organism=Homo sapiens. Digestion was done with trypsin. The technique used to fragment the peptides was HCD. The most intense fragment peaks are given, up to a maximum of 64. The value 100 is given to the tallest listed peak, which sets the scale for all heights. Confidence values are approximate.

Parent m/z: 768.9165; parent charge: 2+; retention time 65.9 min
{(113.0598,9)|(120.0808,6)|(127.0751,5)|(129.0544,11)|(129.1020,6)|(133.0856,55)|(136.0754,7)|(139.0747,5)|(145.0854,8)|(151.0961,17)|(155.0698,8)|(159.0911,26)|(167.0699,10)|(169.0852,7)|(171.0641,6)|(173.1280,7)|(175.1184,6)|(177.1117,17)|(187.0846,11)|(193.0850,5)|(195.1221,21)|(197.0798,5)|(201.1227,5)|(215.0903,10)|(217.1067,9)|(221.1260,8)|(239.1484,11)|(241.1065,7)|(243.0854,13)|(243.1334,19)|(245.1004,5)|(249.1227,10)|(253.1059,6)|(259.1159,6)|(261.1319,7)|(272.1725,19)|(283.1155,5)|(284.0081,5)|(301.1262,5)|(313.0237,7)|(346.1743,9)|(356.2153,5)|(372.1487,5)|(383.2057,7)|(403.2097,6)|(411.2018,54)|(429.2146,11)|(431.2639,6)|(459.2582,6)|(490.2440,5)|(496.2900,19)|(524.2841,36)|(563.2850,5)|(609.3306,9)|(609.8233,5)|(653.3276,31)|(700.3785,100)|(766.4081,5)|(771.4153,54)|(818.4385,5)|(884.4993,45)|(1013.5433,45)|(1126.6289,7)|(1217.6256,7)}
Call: [Gln->pyro-Glu]-QLWIELAPLSMPR
ID confidence: 99%
Not ruled out: n/a
Theoretical neutral mass: 1535.8170 Da
Error: +0.9 ppm
Intensity explained: 57%
Bond coverage: 9 of 12
Species: Homo sapiens
Peak annotations:
y1: 175.1184
y2: 272.1725
y3: 403.2097
y4: 490.2440
y6: 700.3785
y7: 771.4153
y8: 884.4993
y9: 1013.5433
y10: 1126.6289
b3: 411.2018
b4: 524.2841
b5: 653.3276
b6: 766.4081
a3: 383.2057
a4: 496.2900
internal LS-CO: 173.1280
internal LS: 201.1227
internal IE: 243.1334
internal IEL: 356.2153
internal WIE: 429.2146
Imm-W: 159.0911